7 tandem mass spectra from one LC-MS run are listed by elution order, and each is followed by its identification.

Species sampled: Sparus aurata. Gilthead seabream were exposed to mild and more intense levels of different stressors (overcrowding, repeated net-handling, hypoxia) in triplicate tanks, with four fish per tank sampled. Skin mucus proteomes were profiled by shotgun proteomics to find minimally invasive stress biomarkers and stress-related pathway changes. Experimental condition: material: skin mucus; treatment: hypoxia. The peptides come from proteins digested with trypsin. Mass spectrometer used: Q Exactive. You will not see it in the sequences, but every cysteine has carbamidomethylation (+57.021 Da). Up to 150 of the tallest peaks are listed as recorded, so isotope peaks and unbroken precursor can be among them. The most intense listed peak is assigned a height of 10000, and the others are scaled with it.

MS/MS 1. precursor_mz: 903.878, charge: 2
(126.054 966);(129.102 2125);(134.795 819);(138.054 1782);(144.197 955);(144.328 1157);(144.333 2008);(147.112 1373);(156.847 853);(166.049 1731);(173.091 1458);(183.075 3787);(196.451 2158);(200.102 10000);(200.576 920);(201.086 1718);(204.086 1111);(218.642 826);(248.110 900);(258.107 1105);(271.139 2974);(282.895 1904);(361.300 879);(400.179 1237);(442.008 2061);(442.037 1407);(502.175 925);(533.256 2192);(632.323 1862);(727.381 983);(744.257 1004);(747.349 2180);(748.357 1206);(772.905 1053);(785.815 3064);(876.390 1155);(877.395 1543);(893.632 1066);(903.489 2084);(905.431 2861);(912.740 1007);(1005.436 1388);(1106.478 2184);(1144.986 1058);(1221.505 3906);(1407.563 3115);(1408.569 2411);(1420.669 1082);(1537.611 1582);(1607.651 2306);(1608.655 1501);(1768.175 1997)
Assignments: 129.102 y1-18, 147.112 y1, 173.091 AE-28 internal, 183.075 b2-17, 200.102 b2, 201.086 AE internal, 258.107 EQ internal, 271.139 b3, 400.179 b4, 533.256 y4, 632.323 y5, 747.349 y6, 748.357 y6 13C, 876.390 y7, 1005.436 y8, 1106.478 y9, 1221.505 y10, 1407.563 y12, 1408.569 y12 13C, 1607.651 y14, 1608.655 y14 13C
Best candidate: AQAEGEDTEEDVEEQK (near certain)
Molecular formula: C71H111N19O36
Monoisotopic mass: 1805.7439 Da
Backbone bonds with an ion: 11 of 15
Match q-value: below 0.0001
Protein: N(6)-adenosine-methyltransferase non-catalytic subunit METTL14 (METTL14, A0A671X2D4)
Stretches of unproven order: A1-Q2, G5-E6, E13-Q15

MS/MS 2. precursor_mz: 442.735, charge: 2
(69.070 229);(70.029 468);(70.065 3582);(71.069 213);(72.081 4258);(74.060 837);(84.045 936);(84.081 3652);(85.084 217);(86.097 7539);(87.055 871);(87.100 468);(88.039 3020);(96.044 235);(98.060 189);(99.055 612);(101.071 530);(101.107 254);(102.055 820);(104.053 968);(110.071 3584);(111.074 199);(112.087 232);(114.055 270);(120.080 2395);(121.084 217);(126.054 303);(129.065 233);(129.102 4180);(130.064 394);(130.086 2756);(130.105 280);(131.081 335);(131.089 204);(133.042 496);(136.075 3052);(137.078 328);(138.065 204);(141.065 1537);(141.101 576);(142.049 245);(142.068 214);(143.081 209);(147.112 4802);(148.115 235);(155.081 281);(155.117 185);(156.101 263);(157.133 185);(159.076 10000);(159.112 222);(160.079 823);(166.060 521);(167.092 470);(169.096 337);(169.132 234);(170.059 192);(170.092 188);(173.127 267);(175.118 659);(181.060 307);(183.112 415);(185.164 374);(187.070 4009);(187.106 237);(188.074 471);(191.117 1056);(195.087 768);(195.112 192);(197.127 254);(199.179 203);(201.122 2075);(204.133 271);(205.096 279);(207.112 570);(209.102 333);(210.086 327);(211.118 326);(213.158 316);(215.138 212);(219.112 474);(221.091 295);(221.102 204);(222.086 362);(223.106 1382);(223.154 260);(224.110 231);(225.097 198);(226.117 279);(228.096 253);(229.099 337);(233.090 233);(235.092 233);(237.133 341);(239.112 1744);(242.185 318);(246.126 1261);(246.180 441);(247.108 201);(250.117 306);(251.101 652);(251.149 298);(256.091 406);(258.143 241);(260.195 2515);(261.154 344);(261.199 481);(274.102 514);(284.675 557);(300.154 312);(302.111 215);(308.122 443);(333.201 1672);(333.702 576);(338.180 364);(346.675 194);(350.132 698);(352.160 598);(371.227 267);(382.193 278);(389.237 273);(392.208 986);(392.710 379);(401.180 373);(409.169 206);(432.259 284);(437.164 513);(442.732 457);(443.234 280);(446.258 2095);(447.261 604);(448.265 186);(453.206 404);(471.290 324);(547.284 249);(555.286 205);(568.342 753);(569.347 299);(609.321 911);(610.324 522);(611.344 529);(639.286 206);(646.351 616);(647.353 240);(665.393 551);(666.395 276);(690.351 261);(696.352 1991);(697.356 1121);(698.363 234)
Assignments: 72.081 immonium V, 74.060 a1, 84.081 immonium K-17, 85.084 immonium K-17 13C, 88.039 immonium D, 101.107 immonium K, 110.071 immonium H, 111.074 immonium H 13C, 129.102 y1-18, 130.086 y1-17, 130.105 y1-18 13C, 131.089 y1-17 13C, 147.112 y1, 148.115 y1 13C, 211.118 a2, 221.102 b2-18, 239.112 b2, 246.180 y2, 338.180 b3, 352.160 HVD internal, 392.208 y6(2+), 392.710 y6(2+) 13C, 401.180 VDW internal, 432.259 y3, 442.732 parent(2+), 443.234 parent(2+) 13C, 453.206 b4, 547.284 y4, 639.286 b5, 646.351 y5, 647.353 y5 13C
Best candidate: THVDWVK (near certain)
Molecular formula: C41H61N11O11
Monoisotopic mass: 883.4552 Da
Backbone bonds with an ion: 6 of 6
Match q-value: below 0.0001
Protein: Adenylyl cyclase-associated protein (CAP1, A0A671U7N5)
Stretches of unproven order: none
Probable co-eluting peptide: DASYGELK [z=2] - 187.070 b2, 260.195 y2, 274.102 b3, 389.237 y3, 437.164 b4, 446.258 y4, 609.321 y5, 696.352 y6

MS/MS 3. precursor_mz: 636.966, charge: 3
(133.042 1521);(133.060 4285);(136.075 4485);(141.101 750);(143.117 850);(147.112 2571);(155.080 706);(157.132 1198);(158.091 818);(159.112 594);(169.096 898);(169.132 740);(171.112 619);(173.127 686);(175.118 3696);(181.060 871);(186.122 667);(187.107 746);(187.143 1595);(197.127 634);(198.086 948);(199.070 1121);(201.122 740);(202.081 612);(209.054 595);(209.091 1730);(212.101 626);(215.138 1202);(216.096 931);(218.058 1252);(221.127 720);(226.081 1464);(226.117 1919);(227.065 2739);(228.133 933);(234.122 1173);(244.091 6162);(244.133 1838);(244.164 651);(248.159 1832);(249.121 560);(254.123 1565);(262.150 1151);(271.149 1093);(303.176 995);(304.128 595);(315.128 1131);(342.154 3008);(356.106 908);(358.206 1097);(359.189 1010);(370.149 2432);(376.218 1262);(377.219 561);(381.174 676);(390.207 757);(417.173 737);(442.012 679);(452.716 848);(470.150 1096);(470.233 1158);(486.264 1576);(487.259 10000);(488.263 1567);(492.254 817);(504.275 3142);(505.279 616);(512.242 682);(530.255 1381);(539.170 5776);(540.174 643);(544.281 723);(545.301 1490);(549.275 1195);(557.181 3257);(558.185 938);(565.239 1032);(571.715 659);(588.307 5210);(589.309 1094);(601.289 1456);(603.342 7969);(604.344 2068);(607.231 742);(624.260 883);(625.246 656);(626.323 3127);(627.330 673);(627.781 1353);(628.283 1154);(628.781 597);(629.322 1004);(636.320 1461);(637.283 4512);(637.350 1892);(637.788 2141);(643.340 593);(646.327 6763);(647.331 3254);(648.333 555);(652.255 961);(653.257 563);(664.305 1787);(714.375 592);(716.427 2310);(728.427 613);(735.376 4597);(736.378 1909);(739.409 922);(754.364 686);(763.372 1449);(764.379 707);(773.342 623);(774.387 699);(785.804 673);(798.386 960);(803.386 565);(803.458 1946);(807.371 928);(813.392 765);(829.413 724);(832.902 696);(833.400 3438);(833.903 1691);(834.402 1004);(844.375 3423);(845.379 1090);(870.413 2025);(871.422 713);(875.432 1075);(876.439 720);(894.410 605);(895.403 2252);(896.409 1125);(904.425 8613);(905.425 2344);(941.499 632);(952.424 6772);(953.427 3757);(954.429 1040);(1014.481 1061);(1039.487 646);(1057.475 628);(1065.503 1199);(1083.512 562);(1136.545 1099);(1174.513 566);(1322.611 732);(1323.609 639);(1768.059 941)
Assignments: 133.042 immonium C(cam), 158.091 y1-17, 175.118 y1, 216.096 a2, 226.081 b2-18, 227.065 b2-17, 244.091 b2, 244.133 y4(2+), 262.150 y2, 315.128 b3, 359.189 y6-18(2+), 390.207 y3, 470.233 y4-17, 487.259 y4, 488.263 y4 13C, 588.307 y5, 589.309 y5 13C, 735.376 y6, 736.378 y6 13C, 754.364 y14(2+), 773.342 b8, 833.400 y16(2+), 833.903 y16(2+) 13C, 834.402 y16(2+) 13C2, 844.375 b9, 845.379 b9 13C, 895.403 y7, 896.409 y7 13C, 952.424 y8, 953.427 y8 13C, 954.429 y8 13C2, 1014.481 b11, 1065.503 y9, 1136.545 y10, 1174.513 b12, 1322.611 y12, 1323.609 y12 13C
Best candidate: DQASGKGEAIGCFTPQSR (near certain)
Molecular formula: C78H125N25O29S
Monoisotopic mass: 1907.8796 Da
Backbone bonds with an ion: 14 of 17
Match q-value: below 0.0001
Protein: Plakophilin 3a (PKP3, A0A671U3G5)
Stretches of unproven order: D1-Q2, G5-K6, G7-E8
Probable co-eluting peptide: QSYMVVETCR [z=2] - 565.239 y4, 664.305 y5, 763.372 y6, 894.410 y7, 1057.475 y8

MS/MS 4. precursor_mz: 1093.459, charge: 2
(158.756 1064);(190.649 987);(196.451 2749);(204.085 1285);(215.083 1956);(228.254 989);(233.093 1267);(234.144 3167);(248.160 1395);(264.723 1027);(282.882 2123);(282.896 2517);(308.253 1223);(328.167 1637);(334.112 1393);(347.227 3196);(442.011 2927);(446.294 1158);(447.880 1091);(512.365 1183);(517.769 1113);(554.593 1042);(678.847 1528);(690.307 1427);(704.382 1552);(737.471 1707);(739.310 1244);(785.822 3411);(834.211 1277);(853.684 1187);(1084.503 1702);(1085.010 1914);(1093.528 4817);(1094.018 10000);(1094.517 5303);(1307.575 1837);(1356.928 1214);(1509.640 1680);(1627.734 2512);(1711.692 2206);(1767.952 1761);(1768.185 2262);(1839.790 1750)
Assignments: 215.083 b2-18, 233.093 b2, 248.160 y2, 328.167 b3-18, 347.227 y3, 446.294 y4, 704.382 y6, 1307.575 y11, 1509.640 y13, 1711.692 y15
Best candidate: MTLESDSDTEDEEEEVVTK (very likely)
Molecular formula: C87H140N20O43S
Monoisotopic mass: 2184.9104 Da
Backbone bonds with an ion: 8 of 18
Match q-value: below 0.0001
Protein: Protein phosphatase 1 regulatory subunit 37 (PPP1R37, A0A671W347)
Stretches of unproven order: M1-T2, L3-E4, S5-D6, S7-D8, T9-E13, T18-K19

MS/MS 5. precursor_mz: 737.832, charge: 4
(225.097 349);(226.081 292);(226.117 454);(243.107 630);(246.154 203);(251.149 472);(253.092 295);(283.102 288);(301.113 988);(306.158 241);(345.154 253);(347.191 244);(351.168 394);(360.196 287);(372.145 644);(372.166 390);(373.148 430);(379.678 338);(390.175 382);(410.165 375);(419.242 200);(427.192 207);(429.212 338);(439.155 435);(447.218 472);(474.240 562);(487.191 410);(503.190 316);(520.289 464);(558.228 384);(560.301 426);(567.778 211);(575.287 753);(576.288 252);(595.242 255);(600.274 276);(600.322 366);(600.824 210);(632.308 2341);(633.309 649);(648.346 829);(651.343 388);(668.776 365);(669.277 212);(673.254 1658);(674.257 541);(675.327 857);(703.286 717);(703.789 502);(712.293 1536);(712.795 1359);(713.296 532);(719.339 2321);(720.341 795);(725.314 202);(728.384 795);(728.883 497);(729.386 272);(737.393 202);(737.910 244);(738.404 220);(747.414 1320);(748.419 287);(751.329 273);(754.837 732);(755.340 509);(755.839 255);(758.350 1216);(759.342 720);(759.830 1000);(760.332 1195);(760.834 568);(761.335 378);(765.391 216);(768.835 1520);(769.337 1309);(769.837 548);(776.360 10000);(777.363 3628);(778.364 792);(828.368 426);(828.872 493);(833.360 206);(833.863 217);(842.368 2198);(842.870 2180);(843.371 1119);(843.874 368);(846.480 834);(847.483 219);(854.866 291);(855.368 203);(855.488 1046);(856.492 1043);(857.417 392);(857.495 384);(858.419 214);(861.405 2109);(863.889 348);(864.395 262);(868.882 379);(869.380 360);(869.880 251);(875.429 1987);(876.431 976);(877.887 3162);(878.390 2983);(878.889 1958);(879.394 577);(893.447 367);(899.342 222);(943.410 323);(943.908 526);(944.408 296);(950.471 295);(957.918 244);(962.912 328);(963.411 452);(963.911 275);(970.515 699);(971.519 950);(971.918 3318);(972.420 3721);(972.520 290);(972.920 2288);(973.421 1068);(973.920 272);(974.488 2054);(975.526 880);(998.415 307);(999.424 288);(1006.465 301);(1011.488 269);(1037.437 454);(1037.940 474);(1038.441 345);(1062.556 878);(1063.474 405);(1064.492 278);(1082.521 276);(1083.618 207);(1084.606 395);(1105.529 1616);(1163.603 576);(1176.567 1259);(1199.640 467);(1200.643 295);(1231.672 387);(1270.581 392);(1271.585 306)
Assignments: 225.097 SH internal, 246.154 y2, 253.092 HD internal, 345.154 GMVG internal, 351.168 y7-18(2+), 360.196 y3, 372.166 b3, 379.678 y8-18(2+), 429.212 y9-18(2+), 439.155 HDAD internal, 474.240 y4, 487.191 b4, 558.228 b5, 575.287 y5, 576.288 y5 13C, 632.308 y6, 633.309 y6 13C, 668.776 b12(2+), 669.277 b12(2+) 13C, 673.254 b6, 674.257 b6 13C, 703.286 b13-18(2+), 703.789 b13-18(2+) 13C, 712.293 b13(2+), 712.795 b13(2+) 13C, 713.296 b13(2+) 13C2, 719.339 y7, 720.341 y7 13C, 758.350 y8-18, 759.830 b14-18(2+), 760.332 b14-18(2+) 13C, 760.834 b14-18(2+) 13C2, 761.335 b14-18(2+) 13C3, 768.835 b14(2+), 769.337 b14(2+) 13C, 769.837 b14(2+) 13C2, 776.360 y8, 777.363 y8 13C, 778.364 y8 13C2, 833.360 b15-18(2+), 833.863 b15-18(2+) 13C, 842.368 b15(2+), 842.870 b15(2+) 13C, 843.371 b15(2+) 13C2, 843.874 b15(2+) 13C3, 857.417 y9-18, 858.419 y9-18 13C, 868.882 b16-18(2+), 869.380 b16-18(2+) 13C, 869.880 b16-18(2+) 13C2, 875.429 y9, 876.431 y9 13C, 877.887 b16(2+), 878.390 b16(2+) 13C, 878.889 b16(2+) 13C2, 879.394 b16(2+) 13C3, 899.342 b8, 943.410 b17(2+), 943.908 b17(2+) 13C, 944.408 b17(2+) 13C2, 962.912 b18-18(2+), 963.411 b18-17(2+), 963.911 b18-17(2+) 13C, 971.918 b18(2+), 972.420 b18(2+) 13C, 972.920 b18(2+) 13C2, 973.421 b18(2+) 13C3, 998.415 b9, 999.424 b9 13C, 1006.465 y10, 1037.437 b19(2+), 1037.940 b19(2+) 13C, 1038.441 b19(2+) 13C2
Best candidate: FSHDADPEVSHNSIFAMGMVGSGTNNAR (near certain)
Molecular formula: C123H186N38O43S2
Monoisotopic mass: 2947.2977 Da
Backbone bonds with an ion: 21 of 27
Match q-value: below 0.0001
Protein: 26S proteasome non-ATPase regulatory subunit 2 (PSMD2, A0A671XJV0)
Stretches of unproven order: F1-H3, P7-E8, S10-N12, A27-R28

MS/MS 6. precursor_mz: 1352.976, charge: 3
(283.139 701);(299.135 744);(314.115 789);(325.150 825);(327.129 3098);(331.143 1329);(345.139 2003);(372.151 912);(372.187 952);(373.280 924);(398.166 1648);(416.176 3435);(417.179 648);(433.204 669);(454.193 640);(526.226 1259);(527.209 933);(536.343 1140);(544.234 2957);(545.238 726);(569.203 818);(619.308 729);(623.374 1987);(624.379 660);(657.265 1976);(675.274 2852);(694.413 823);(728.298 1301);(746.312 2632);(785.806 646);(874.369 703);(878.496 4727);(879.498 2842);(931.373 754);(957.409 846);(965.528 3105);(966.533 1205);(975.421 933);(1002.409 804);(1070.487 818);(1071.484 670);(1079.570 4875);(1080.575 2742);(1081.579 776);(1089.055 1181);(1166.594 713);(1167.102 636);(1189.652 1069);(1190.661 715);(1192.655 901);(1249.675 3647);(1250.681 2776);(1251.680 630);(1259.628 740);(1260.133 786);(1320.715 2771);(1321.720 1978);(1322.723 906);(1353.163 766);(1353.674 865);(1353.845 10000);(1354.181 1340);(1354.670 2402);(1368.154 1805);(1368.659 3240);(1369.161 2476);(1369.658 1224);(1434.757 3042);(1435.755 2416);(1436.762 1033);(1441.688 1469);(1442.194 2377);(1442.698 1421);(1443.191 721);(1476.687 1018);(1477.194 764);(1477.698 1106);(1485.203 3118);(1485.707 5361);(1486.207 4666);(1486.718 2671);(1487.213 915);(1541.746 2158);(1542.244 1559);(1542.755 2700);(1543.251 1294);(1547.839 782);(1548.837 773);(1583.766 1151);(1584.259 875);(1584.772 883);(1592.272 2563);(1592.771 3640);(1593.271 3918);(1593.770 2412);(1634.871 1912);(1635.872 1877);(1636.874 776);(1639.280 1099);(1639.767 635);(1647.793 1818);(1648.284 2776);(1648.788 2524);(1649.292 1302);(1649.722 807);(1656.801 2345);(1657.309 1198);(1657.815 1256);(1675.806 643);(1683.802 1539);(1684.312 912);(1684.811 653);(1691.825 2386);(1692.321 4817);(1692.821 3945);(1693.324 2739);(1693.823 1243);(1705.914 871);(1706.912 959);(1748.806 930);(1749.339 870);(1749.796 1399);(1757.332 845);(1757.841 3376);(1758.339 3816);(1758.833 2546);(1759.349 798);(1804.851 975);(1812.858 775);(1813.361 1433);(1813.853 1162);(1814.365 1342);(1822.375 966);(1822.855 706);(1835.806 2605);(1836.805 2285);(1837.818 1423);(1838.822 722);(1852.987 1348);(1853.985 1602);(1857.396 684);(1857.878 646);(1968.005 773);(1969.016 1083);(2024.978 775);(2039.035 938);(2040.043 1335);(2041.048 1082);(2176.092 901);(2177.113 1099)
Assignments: 299.135 NSP internal, 327.129 b4-18, 331.143 AQM internal, 345.139 b4, 372.187 TAAQ internal, 373.280 y3, 398.166 b5-18, 416.176 b5, 417.179 b5 13C, 526.226 b6-18, 527.209 b6-17, 536.343 y4, 544.234 b6, 545.238 b6 13C, 619.308 PSASYI internal, 623.374 y5, 624.379 y5 13C, 657.265 b7-18, 675.274 b7, 694.413 y6, 728.298 b8-18, 746.312 b8, 874.369 b9, 878.496 y8, 879.498 y8 13C, 957.409 b10-18, 965.528 y9, 966.533 y9 13C, 975.421 b10, 1070.487 b11-18, 1071.484 b11-18 13C, 1079.570 y10, 1080.575 y10 13C, 1081.579 y10 13C2, 1166.594 y23(2+), 1167.102 y23(2+) 13C, 1192.655 y11, 1249.675 y12, 1250.681 y12 13C, 1251.680 y12 13C2, 1259.628 y25(2+), 1260.133 y25(2+) 13C, 1320.715 y13, 1321.720 y13 13C, 1322.723 y13 13C2, 1368.154 y27(2+), 1368.659 y27(2+) 13C, 1369.161 y27(2+) 13C2, 1369.658 y27(2+) 13C3, 1434.757 y14, 1435.755 y14 13C, 1436.762 y14 13C2, 1441.688 y28(2+), 1442.194 y28(2+) 13C, 1442.698 y28(2+) 13C2, 1443.191 y28(2+) 13C3, 1476.687 y29-17(2+), 1477.194 y29-17(2+) 13C, 1477.698 y29-17(2+) 13C2, 1485.203 y29(2+), 1485.707 y29(2+) 13C, 1486.207 y29(2+) 13C2, 1486.718 y29(2+) 13C3, 1541.746 y30(2+), 1542.244 y30(2+) 13C, 1542.755 y30(2+) 13C2, 1543.251 y30(2+) 13C3, 1547.839 y15, 1548.837 y15 13C, 1583.766 y31-17(2+), 1584.259 y31-17(2+) 13C, 1584.772 y31-17(2+) 13C2, 1592.272 y31(2+), 1592.771 y31(2+) 13C, 1593.271 y31(2+) 13C2, 1593.770 y31(2+) 13C3, 1634.871 y16, 1635.872 y16 13C, 1636.874 y16 13C2, 1647.793 y32-17(2+), 1648.284 y32-17(2+) 13C, 1648.788 y32-17(2+) 13C2, 1649.292 y32-17(2+) 13C3, 1691.825 y33(2+), 1692.321 y33(2+) 13C, 1692.821 y33(2+) 13C2, 1693.324 y33(2+) 13C3, 1705.914 y17, 1706.912 y17 13C, 1757.332 y34(2+), 1757.841 y34(2+) 13C, 1758.339 y34(2+) 13C2, 1758.833 y34(2+) 13C3, 1812.858 y35-17(2+), 1813.361 y35-17(2+) 13C, 1813.853 y35-17(2+) 13C2, 1814.365 y35-17(2+) 13C3, 1852.987 y18, 1853.985 y18 13C, 1968.005 y19, 1969.016 y19 13C, 2039.035 y20, 2040.043 y20 13C, 2041.048 y20 13C2, 2176.092 y21, 2177.113 y21 13C
Best candidate: GDTAAQMAQTLSFGCGEGVHADFASLNAGINSPSASYILK (near certain)
Molecular formula: C174H270N48O60S2
Monoisotopic mass: 4055.8993 Da
Backbone bonds with an ion: 30 of 39
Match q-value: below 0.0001
Protein: Leukocyte elastase inhibitor (SERPINB1, A0A671VW89)
Stretches of unproven order: G1-A4, G14-C15, G16-E17, G18-V19, P33-S34, I38-K40

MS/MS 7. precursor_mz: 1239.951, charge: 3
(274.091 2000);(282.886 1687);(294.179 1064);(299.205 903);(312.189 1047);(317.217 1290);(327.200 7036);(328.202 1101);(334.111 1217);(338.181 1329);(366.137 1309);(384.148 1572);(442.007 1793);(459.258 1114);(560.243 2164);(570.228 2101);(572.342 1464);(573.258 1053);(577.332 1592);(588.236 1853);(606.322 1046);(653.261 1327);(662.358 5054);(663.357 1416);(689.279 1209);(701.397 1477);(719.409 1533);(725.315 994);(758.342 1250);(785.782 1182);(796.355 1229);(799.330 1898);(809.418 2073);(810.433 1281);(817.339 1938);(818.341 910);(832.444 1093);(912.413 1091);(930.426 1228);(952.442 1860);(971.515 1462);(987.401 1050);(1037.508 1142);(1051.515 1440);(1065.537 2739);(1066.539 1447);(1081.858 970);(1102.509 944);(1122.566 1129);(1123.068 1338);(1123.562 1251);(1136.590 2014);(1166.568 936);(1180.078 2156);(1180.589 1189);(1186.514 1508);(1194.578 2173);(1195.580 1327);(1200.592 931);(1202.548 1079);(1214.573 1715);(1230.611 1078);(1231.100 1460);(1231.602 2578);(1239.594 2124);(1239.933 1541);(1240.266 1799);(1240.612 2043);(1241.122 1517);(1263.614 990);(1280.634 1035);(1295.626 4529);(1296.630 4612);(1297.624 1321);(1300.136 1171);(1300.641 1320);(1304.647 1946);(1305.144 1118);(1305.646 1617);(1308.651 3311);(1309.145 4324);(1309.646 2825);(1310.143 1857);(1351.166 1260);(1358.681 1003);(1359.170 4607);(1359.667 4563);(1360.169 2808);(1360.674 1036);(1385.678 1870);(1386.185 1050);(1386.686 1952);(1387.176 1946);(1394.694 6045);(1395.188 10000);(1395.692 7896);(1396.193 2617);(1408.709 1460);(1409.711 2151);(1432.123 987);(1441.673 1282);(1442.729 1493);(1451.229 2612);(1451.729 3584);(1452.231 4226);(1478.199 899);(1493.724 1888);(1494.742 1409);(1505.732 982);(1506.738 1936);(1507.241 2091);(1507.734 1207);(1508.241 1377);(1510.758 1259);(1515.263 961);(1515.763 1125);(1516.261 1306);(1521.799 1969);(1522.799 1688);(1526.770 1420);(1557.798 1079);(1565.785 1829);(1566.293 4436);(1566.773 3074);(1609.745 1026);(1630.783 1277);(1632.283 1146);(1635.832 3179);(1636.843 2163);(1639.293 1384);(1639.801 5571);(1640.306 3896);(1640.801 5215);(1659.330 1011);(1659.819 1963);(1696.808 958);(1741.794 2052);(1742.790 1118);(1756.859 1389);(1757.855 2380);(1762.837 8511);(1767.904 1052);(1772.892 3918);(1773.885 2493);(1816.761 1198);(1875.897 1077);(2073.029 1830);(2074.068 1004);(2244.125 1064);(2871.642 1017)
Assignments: 338.181 y2, 384.148 b5-18, 560.243 a6, 570.228 b6-18, 588.236 b6, 662.358 y6, 663.357 y6 13C, 689.279 b7, 799.330 b8-18, 809.418 y7, 817.339 b8, 818.341 b8 13C, 912.413 b9-18, 930.426 b9, 1065.537 y9, 1066.539 y9 13C, 1102.509 b11, 1122.566 y20(2+), 1123.068 y20(2+) 13C, 1123.562 y20(2+) 13C2, 1180.078 y21(2+), 1180.589 y21(2+) 13C, 1194.578 y10, 1195.580 y10 13C, 1230.611 y22(2+), 1239.933 parent(3+), 1240.266 parent(3+) 13C, 1295.626 y11, 1296.630 y11 13C, 1297.624 y11 13C2, 1300.136 y24-17(2+), 1300.641 y24-17(2+) 13C, 1308.651 y24(2+), 1309.145 y24(2+) 13C, 1309.646 y24(2+) 13C2, 1310.143 y24(2+) 13C3, 1359.170 y25(2+), 1359.667 y25(2+) 13C, 1360.169 y25(2+) 13C2, 1360.674 y25(2+) 13C3, 1385.678 y26-18(2+), 1386.185 y26-18(2+) 13C, 1386.686 y26-18(2+) 13C2, 1387.176 y26-18(2+) 13C3, 1394.694 y26(2+), 1395.188 y26(2+) 13C, 1395.692 y26(2+) 13C2, 1396.193 y26(2+) 13C3, 1408.709 y12, 1409.711 y12 13C, 1442.729 y27-17(2+), 1451.229 y27(2+), 1451.729 y27(2+) 13C, 1452.231 y27(2+) 13C2, 1506.738 y28-17(2+), 1507.241 y28-17(2+) 13C, 1507.734 y28-17(2+) 13C2, 1508.241 y28-17(2+) 13C3, 1515.263 y28(2+), 1515.763 y28(2+) 13C, 1516.261 y28(2+) 13C2, 1521.799 y13, 1522.799 y13 13C, 1565.785 y29(2+), 1566.293 y29(2+) 13C, 1632.283 b32-18(2+), 1635.832 y14, 1636.843 y14 13C, 1772.892 y15, 1773.885 y15 13C, 2244.125 y20
Best candidate: TADGGWTQIATGVTDATGEIHNLITEQQFPAGVYR (very likely)
Molecular formula: C163H249N45O55
Monoisotopic mass: 3716.8071 Da
Backbone bonds with an ion: 19 of 34
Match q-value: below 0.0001
Stretches of unproven order: T1-W6, G12-V13, A16-I20, P30-V33, Y34-R35